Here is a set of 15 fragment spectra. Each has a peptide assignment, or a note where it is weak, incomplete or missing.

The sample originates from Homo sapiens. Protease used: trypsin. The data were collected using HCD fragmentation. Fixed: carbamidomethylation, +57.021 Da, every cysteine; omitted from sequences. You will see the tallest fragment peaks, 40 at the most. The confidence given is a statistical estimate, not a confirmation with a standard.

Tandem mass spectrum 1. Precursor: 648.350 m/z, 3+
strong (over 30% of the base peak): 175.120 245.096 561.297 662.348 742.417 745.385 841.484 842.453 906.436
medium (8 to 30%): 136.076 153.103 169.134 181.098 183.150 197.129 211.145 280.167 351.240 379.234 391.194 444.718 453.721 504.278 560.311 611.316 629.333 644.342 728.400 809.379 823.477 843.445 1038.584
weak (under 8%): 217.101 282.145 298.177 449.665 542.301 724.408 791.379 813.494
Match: LPAPLSYVPVPM[Oxidation]TGLTDR (confidence 0.99)
PTMs: oxidation on M12; Elemental formula: C88H143N21O26S; Monoisotopic mass: 1942.0234 Da; Residues whose order the peaks leave open: L1-P2, A3-P4, L5-Y7, P9-V10, T16-D17
Assigned peaks:
136.08: Y immonium
169.13: internal VP-CO
175.12: y1
183.15: a2
197.13: internal VP
211.15: b2
217.10: internal PM[Oxidation]-CO
245.10: internal PM[Oxidation]
280.17: internal PLS-H2O
298.18: internal PLS
351.24: a4
379.23: b4
391.19: y3
444.72: y8-H2O(2+)
453.72: y8(2+)
504.28: y4
560.31: internal PLSYV
561.30: y5
629.33: internal PAPLSY
644.34: y6-H2O
662.35: y6
724.41: b7-H2O
742.42: b7
745.39: y7-CH4SO
791.38: y7-H2O
809.38: y7
823.48: b8-H2O
841.48: b8
906.44: y8

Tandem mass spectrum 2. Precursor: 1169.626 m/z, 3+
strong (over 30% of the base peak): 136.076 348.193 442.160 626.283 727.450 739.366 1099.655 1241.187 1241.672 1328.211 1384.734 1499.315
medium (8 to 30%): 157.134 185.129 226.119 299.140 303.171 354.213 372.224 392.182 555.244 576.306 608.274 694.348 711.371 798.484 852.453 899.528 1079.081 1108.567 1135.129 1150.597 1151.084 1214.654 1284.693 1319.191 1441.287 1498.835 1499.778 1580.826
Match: ALYYDLISSPDIHGTYKELLDTVTAPQKNLK (confidence 0.90)
PTMs: none; Elemental formula: C160H252N38O50; Monoisotopic mass: 3505.8345 Da; Residues whose order the peaks leave open: A1-L2, Y4-D5, P10-D11, I12-L20, T22-V23, P26-K31
Assigned peaks:
136.08: Y immonium
157.13: a2
185.13: b2
226.12: internal PQ
348.19: b3
354.21: internal PQK
392.18: internal YDL
442.16: internal YYD
555.24: internal LYYD
608.27: b5-H2O
626.28: b5
711.37: a6
727.45: y6
739.37: b6
798.48: y7
852.45: b7
899.53: y8
1099.66: y10
1135.13: y20(2+)
1214.65: y11
1241.19: y22(2+)
1284.69: y23(2+)
1319.19: y24-H2O(2+)
1328.21: y24(2+)
1384.73: y25(2+)
1441.29: y26(2+)

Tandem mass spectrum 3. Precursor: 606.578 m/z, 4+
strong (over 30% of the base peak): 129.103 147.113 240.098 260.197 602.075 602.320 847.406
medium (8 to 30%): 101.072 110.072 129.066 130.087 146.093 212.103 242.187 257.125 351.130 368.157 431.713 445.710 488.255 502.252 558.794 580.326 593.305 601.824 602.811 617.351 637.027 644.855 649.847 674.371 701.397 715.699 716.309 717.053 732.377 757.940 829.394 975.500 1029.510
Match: QQQEGLSHLISIIKDDLEDIK with an M+1 precursor (confidence 0.90)
PTMs: none; Elemental formula: C105H176N28O37; Monoisotopic mass: 2421.2751 Da; Residues whose order the peaks leave open: Q3-E4, G5-L6, S7-H8, S11-I13, L17-D19
Assigned peaks:
101.07: a1
110.07: H immonium
129.10: y1-H2O
130.09: y1-NH3
147.11: y1
240.10: b2-NH3
242.19: y2-H2O
257.13: b2
260.20: y2
368.16: b3-NH3
445.71: b8-H2O(2+)
488.26: y8(2+)
502.25: b9-H2O(2+)
558.79: b10-H2O(2+)
580.33: y15(3+)
601.82: prec-H2O(4+)
602.08: prec-NH3(4+)
602.32: prec-NH3(4+) iso1
617.35: y5
637.03: y17(3+)
644.86: y11(2+)
701.40: y12(2+)
732.38: y6
757.94: y13(2+)
829.39: y7-H2O
847.41: y7
975.50: y8

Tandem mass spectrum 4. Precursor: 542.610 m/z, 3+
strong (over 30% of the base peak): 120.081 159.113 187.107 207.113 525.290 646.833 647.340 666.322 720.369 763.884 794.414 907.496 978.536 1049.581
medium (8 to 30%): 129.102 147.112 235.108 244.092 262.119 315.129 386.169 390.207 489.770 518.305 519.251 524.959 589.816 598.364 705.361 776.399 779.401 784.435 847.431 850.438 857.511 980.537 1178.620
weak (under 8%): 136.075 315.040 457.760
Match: VSFNEAALFEQSRK (confidence 0.90)
PTMs: none; Elemental formula: C72H112N20O23; Monoisotopic mass: 1624.8209 Da; Residues whose order the peaks leave open: Q11-R13
Assigned peaks:
120.08: F immonium
129.10: y1-H2O
147.11: y1
159.11: a2
187.11: b2
207.11: internal SF-CO
235.11: internal SF
244.09: internal NE
262.12: internal FN
315.13: internal NEA
386.17: internal NEAA
489.77: y8(2+)
518.31: y4
525.29: y9(2+)
589.82: y10(2+)
646.83: y11(2+)
647.34: y5
720.37: y12(2+)
763.88: y13(2+)
776.40: y6-H2O
794.41: y6
907.50: y7
978.54: y8
1049.58: y9
1178.62: y10

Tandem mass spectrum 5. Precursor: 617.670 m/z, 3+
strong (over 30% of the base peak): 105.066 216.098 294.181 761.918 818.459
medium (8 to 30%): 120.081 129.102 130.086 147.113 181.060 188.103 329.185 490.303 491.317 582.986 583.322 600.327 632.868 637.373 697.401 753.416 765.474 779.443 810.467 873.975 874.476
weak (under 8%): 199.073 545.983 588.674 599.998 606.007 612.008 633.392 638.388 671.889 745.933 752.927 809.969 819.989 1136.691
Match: SQLEEKENKKFPVFK (confidence 0.99)
PTMs: none; Elemental formula: C85H135N21O25; Monoisotopic mass: 1849.9938 Da; Residues whose order the peaks leave open: S1-Q2, E5-K9, P12-V13
Assigned peaks:
120.08: F immonium
129.10: y1-H2O
130.09: y1-NH3
147.11: y1
188.10: a2
199.07: b2-NH3
216.10: b2
294.18: y2
329.19: b3
490.30: y4
637.37: y5
697.40: y11(2+)
761.92: y12(2+)
765.47: y6
818.46: y13(2+)
873.98: y14-NH3(2+)
874.48: y14-NH3(2+) iso1

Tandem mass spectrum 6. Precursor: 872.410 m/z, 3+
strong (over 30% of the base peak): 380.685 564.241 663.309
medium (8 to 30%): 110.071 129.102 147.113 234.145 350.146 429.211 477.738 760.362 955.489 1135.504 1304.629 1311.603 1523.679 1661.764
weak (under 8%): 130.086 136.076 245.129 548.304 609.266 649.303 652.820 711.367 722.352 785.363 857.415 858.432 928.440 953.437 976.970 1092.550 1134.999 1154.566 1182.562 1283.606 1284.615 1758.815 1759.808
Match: [Acetyl]-RSYDVPPPPMEPDHPFYSNISK (confidence 0.90)
PTMs: acetylation on the N-terminus; Elemental formula: C119H171N29O36S; Monoisotopic mass: 2614.2162 Da; Residues whose order the peaks leave open: R1-D4, P9-M10, P12-D13, S18-N19
Assigned peaks:
110.07: H immonium
129.10: y1-H2O
130.09: y1-NH3
136.08: Y immonium
147.11: y1
234.15: y2
245.13: internal PF
350.15: internal PDH
380.69: b6(2+)
429.21: b7(2+)
477.74: b8(2+)
548.30: y5
564.24: b4
609.27: internal PFYSN
649.30: internal PPPPME
652.82: y11(2+)
663.31: b5
711.37: y6
722.35: internal PFYSNI
760.36: b6
857.42: b7
858.43: y7
928.44: y16(2+)
955.49: y8
976.97: y17(2+)
1092.55: y9
1135.00: b19(2+)
1135.50: b19(2+) iso1
1154.57: a10
1182.56: b10
1283.61: a11
1284.62: a11 iso1
1304.63: y11
1311.60: b11
1523.68: b13
1661.76: y14
1758.82: y15
1759.81: y15 iso1

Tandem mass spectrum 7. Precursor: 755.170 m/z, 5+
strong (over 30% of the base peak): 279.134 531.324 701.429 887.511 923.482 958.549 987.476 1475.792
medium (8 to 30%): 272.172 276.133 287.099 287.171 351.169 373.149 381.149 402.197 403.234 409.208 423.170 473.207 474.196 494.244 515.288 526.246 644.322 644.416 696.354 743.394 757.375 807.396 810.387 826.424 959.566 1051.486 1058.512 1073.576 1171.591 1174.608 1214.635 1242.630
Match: NLSQILSDREEIAHNM[Oxidation]QSTLDDATDAWGIKVER (confidence 0.90)
PTMs: oxidation on M16; Elemental formula: C158H255N47O58S; Monoisotopic mass: 3770.8170 Da; Residues whose order the peaks leave open: N1-A23, V31-R33
Assigned peaks:
287.17: a3
373.15: internal DAW
403.23: y3
474.20: internal TDAW
531.32: y4
644.42: y5
701.43: y6
887.51: y7
958.55: y8
1073.58: y9
1174.61: y10

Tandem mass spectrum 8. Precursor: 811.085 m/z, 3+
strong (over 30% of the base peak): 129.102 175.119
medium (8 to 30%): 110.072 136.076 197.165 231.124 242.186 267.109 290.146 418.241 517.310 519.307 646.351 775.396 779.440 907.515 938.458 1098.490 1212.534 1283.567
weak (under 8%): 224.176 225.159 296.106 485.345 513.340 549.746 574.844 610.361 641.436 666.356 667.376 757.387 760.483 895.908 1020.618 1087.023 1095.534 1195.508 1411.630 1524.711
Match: KLTGIKHELQANCYEEVKDR (confidence 0.99)
PTMs: only the fixed ones; Elemental formula: C104H171N31O34S; Monoisotopic mass: 2430.2325 Da; Residues whose order the peaks leave open: K1-L2, T3-I5, H7-E8
Assigned peaks:
110.07: H immonium
136.08: Y immonium
175.12: y1
224.18: b2-H2O
225.16: b2-NH3
242.19: b2
267.11: internal HE
290.15: y2
418.24: y3
485.35: a5
513.34: b5
517.31: y4
549.75: y8(2+)
574.84: b10(2+)
610.36: b11(2+)
641.44: b6
646.35: y5
757.39: y6-H2O
760.48: b7-H2O
775.40: y6
895.91: y14(2+)
938.46: y7
1020.62: b9
1087.02: y18-NH3(2+)
1095.53: y18(2+)
1098.49: y8
1195.51: y9-NH3
1212.53: y9
1283.57: y10
1411.63: y11
1524.71: y12

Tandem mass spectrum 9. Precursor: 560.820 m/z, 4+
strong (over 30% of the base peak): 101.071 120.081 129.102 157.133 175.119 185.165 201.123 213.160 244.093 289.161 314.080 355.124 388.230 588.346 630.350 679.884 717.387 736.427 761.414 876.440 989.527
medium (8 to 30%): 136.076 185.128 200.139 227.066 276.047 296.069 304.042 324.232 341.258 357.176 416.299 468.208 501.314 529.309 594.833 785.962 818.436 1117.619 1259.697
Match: ALQDQLVLVAAKLDTEDKLR with an M+1 precursor (confidence 0.50); ALQDQ[Deamidated]LVLVAAKLDTEDKLR (confidence 0.20); ALQ[Deamidated]DQLVLVAAKLDTEDKLR (confidence 0.15)
Assigned peaks (first sequence):
101.07: Q immonium
157.13: a2
175.12: y1
185.13: b2
200.14: y3-NH3(2+)
357.18: internal LQD
416.30: y3
594.83: y10(2+)
630.35: y11(2+)
679.88: y12(2+)
736.43: y13(2+)
761.41: y6
785.96: y14(2+)
876.44: y7
989.53: y8
1117.62: y9
1259.70: y11

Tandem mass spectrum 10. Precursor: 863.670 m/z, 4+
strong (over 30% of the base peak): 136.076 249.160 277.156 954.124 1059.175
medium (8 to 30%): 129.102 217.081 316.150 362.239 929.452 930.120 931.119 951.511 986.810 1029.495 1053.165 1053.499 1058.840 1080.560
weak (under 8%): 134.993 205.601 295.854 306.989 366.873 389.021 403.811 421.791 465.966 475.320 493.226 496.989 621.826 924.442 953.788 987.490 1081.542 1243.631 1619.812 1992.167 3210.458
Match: YLSEVASGDNKQTTVSNSQQAYQEAFEISKK with an M+1 precursor (confidence 0.75); YLSEVASGDN[Deamidated]KQTTVSNSQQAYQEAFEISKK (confidence 0.10)
Assigned peaks (first sequence):
129.10: y1-H2O
136.08: Y immonium
217.08: internal SE
249.16: a2
277.16: b2
316.15: internal SEV
362.24: y3
475.32: y4
493.23: b4
621.83: y10(2+)
929.45: y16(2+)
930.12: y25(3+)
951.51: y8
953.79: y26(3+)
954.12: y26(3+) iso1
986.81: y27(3+)
1029.50: y18(2+)
1058.84: y29(3+)
1059.18: y29(3+) iso1

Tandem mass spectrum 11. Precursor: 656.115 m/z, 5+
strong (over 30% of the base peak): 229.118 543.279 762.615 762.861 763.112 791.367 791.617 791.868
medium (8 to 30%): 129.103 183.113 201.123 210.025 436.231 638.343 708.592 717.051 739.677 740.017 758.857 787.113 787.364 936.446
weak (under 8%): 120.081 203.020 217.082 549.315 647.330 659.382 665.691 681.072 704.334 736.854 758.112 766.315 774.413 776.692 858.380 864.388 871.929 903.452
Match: LDSELKNMQDMVEDYRNKYEDEINKR with an M+1 precursor (confidence 0.85)
PTMs: none; Elemental formula: C137H219N39O50S2; Monoisotopic mass: 3274.5234 Da; Residues whose order the peaks leave open: L1-D2, S3-Q9, D10-V12, Y15-Y19, E22-R26
Assigned peaks:
201.12: a2
229.12: b2
543.28: y12(3+)
659.38: y5
739.68: y17(3+)
740.02: y17(3+) iso1
774.41: y6
871.93: y13(2+)
903.45: y7
936.45: y14(2+)

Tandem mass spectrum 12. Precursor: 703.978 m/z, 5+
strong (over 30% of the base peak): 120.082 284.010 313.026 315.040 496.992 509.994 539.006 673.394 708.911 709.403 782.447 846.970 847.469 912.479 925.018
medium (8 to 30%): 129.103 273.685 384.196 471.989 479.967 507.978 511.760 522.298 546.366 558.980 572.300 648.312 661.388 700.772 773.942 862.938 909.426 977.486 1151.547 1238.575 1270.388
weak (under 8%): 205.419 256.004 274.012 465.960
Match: FTRNEFNLESKSTIGVEFATRSIQVDGKTIK (confidence 0.90)
PTMs: none; Elemental formula: C155H251N43O50; Monoisotopic mass: 3514.8420 Da; Residues whose order the peaks leave open: F1-E5, F6-N7, K11-I14, T20-V25, G27-K31
Assigned peaks:
120.08: F immonium
129.10: y1-H2O
273.69: y5(2+)
511.76: b8(2+)
546.37: y5
648.31: b5
661.39: y6
673.39: y12(2+)
708.91: y13(2+)
773.94: y14-NH3(2+)
782.45: y14(2+)
846.97: y15(2+)
847.47: y15(2+) iso1
862.94: b15(2+)
909.43: b7
912.48: b16(2+)
925.02: y17(2+)
1151.55: b9
1238.58: b10

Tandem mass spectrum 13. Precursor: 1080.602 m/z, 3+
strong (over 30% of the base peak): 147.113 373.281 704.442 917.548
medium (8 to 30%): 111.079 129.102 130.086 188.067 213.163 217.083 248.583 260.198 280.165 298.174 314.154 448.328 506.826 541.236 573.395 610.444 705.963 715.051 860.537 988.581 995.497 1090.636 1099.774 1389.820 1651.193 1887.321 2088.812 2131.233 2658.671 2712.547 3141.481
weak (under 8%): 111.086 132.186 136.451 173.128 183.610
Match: SENVQDLLLLDVTPLSLGIETAGGVMTVLIK with an M+1 precursor (confidence 0.90)
PTMs: none; Elemental formula: C144H248N34O47S; Monoisotopic mass: 3237.7782 Da; Residues whose order the peaks leave open: S1-E2, N3-T21, G24-V25, T27-V28
Assigned peaks:
129.10: y1-H2O
130.09: y1-NH3
147.11: y1
217.08: b2
260.20: y2
280.17: internal VTP-H2O
298.17: internal VTP
373.28: y3
541.24: b5-NH3
573.40: y5
704.44: y6
860.54: y8
917.55: y9
988.58: y10
995.50: b9-NH3

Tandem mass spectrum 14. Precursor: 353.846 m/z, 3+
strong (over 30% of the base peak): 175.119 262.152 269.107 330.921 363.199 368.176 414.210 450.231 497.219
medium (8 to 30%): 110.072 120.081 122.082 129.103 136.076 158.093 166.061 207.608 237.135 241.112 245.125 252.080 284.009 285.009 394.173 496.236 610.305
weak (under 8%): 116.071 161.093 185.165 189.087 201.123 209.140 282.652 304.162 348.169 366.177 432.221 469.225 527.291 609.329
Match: MHVQ[Deamidated]LSTSR (confidence 0.98)
PTMs: deamidation on Q4; Elemental formula: C43H74N14O15S; Monoisotopic mass: 1058.5179 Da; Residues whose order the peaks leave open: M1-H2
Assigned peaks:
110.07: H immonium
158.09: y1-NH3
161.09: internal ST-CO
175.12: y1
189.09: internal ST
201.12: internal LS
209.14: internal HV-CO
237.14: internal HV
241.11: a2
245.13: y2-NH3
262.15: y2
269.11: b2
348.17: prec-NH3(3+)
363.20: y3
366.18: internal HVQ[Deamidated]
368.18: b3
432.22: y4-H2O
450.23: y4
469.23: a4
497.22: b4
610.31: b5

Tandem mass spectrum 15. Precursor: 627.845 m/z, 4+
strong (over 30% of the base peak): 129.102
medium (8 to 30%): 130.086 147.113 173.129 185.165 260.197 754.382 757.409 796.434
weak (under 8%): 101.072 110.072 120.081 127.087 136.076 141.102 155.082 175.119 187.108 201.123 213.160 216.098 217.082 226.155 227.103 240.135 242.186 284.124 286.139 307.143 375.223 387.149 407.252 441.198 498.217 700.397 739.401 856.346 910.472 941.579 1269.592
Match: IKGDVDVTGPKVEGDLKGPEVDLK (confidence 0.90)
PTMs: none; Elemental formula: C110H186N28O38; Monoisotopic mass: 2507.3483 Da; Residues whose order the peaks leave open: I1-K2, G3-K17, G18-V21
Assigned peaks:
129.10: y1-H2O
130.09: y1-NH3
141.10: b3-H2O(2+)
147.11: y1
242.19: b2
260.20: y2
284.12: internal GPE
286.14: internal VEG
375.22: y3
387.15: internal GDVD
441.20: internal PEVD
739.40: y7-H2O
757.41: y7